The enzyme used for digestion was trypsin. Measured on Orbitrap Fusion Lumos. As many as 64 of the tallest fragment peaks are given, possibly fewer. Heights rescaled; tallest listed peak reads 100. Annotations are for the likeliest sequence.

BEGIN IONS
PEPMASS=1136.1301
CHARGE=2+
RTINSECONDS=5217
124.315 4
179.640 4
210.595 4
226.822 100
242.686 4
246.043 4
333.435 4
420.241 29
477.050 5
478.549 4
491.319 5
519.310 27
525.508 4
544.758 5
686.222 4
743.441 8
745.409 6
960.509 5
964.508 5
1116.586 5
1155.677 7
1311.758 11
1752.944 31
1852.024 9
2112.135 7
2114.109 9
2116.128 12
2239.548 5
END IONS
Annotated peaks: 420.241 -> b1 | 491.319 -> a2 | 519.310 -> b2 | 743.441 -> y7 | 960.509 -> b6 | 1116.586 -> b8 | 1155.677 -> y11 | 1311.758 -> y13 | 1752.944 -> y17 | 1852.024 -> y18
Possible identities:
1. [+304.2071]-DVPTNEGVLGEIALSSLPR (90%)
Mods: a TMTpro tag on the N-terminus
Molecular formula: C93[13C]7H168N24[15N]2O33
Calculated mass: 2270.2443 Da
Intensity explained: 42%
Backbone bonds with an ion: 5 of 18
Observed mass: 2270.246 Da
Residues whose order the peaks leave open: P3-E6, G7-V8, L9-I12, A13-R19